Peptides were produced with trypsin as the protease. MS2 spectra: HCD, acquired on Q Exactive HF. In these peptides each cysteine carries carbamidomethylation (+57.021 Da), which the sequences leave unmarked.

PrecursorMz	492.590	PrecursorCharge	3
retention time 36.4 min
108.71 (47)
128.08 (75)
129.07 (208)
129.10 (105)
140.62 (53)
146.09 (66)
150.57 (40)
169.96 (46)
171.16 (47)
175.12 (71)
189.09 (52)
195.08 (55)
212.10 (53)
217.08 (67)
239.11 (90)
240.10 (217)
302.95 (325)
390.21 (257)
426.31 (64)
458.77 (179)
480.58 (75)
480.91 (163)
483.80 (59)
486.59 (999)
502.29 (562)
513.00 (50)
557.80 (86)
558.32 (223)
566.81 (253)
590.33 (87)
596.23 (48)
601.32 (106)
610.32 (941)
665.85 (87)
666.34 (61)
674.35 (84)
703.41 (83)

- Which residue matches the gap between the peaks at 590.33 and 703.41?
  A gap of 113.08 fits leucine or isoleucine (L/I), residue mass 113.08.

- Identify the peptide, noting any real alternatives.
  QQSESGRLSLGASR (confident)

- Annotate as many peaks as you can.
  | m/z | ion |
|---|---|
| 129.07 | internal-GA |
| 175.12 | y1 |
| 189.09 | internal-SE-CO |
| 217.08 | internal-SE |
| 239.11 | b2-H2O |
| 240.10 | b2-NH3 |
| 390.21 | y4 |
| 458.77 | y9^2+ |
| 486.59 | prec-H2O^3+ |
| 502.29 | y10^2+ |
| 557.80 | y11-H2O^2+ |
| 566.81 | y11^2+ |
| 590.33 | y6 |
| 601.32 | y12-H2O^2+ |
| 610.32 | y12^2+ |
| 665.85 | y13-NH3^2+ |
| 674.35 | y13^2+ |
| 703.41 | y7 |

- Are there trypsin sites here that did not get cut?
  1; cleavage was missed after R7.